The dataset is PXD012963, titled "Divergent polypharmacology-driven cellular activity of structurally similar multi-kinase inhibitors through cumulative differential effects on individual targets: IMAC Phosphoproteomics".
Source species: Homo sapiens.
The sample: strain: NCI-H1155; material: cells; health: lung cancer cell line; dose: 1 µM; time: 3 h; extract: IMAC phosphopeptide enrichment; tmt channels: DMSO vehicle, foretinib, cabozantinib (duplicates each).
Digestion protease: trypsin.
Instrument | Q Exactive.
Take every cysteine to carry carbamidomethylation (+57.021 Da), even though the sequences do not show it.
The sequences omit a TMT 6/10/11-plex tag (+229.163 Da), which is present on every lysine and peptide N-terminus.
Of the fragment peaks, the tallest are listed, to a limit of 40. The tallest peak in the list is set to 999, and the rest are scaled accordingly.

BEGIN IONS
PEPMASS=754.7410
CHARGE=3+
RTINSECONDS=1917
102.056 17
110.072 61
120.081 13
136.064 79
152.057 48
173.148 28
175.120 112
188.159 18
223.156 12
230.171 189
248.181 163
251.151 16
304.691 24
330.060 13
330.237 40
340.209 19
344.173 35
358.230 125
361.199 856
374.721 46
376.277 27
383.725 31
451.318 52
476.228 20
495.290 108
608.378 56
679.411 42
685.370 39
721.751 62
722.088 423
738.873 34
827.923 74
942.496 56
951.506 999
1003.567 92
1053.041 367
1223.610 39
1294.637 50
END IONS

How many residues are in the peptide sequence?
Residues: 14.

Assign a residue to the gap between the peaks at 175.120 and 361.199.
Subtraction gives 186.079, which matches the residue mass of tryptophan (W) (186.079).

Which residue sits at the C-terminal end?
The residue is arginine (R).

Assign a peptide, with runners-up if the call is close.
QHLASIYEKEEDWR (confidence 99%)

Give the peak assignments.
y1 at 175.120; y2 at 361.199; y3 at 476.228; y11++ at 827.923; b1 at 358.230; b2 at 495.290; b3 at 608.378; b3++ at 304.691; b4 at 679.411; b4++ at 340.209; b5++ at 383.725; b12++ at 951.506; y2-NH3 at 344.173; b5-H2O++ at 374.721; b12-H2O++ at 942.496; a1 at 330.237; int(HL-CO) at 223.156; int(HL) at 251.151; immonium E at 102.056; immonium H at 110.072; tag ion at 230.171